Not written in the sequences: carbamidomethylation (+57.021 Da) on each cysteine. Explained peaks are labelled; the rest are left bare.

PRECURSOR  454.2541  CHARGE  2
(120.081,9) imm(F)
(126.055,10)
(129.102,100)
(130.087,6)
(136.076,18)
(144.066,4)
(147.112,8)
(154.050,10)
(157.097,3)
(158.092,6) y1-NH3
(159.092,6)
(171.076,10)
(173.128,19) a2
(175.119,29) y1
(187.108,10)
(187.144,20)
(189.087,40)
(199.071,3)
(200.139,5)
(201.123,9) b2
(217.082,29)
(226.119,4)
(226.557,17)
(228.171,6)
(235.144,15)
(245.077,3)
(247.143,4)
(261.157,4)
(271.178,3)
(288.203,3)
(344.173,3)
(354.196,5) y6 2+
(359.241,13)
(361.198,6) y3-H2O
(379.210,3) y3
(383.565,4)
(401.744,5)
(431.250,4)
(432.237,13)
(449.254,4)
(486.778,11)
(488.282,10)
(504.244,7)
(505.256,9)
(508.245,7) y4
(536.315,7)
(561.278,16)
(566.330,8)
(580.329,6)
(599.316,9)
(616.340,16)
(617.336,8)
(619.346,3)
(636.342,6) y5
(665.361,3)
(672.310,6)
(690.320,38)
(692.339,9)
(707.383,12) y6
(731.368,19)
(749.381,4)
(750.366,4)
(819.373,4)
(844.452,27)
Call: SLAKEFGR
Posterior probability: 90%
PTMs: none | Molecular formula: C40H66N12O12 | Precursor mass error: +1.5 ppm | Share of listed intensity explained: 15% | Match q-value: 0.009 | Source protein: Ketoreductase domain-containing protein (Ferpe_0886, H9UBV5) | Residues: 160-167 | Taxon: Fervidobacterium pennivorans | Measured neutral mass: 906.494 Da | Residues whose order the peaks leave open: S1-L2, F6-G7
Looks chimeric with: KYVKIDQEAIR/3 at m/z 454.93, with 288.203 = y2 | 359.241 = y3 | 488.282 = y4 | 616.340 = y5 | 731.368 = y6 | 844.452 = y7

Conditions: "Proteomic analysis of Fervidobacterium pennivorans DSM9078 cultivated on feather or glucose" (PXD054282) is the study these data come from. This sample is of Fervidobacterium pennivorans DSM 9078 origin. Sample conditions: strain: DSM 9078; genome: CP003260. Proteins were subjected to digestion with trypsin. Acquisition was done on Orbitrap Exploris 480.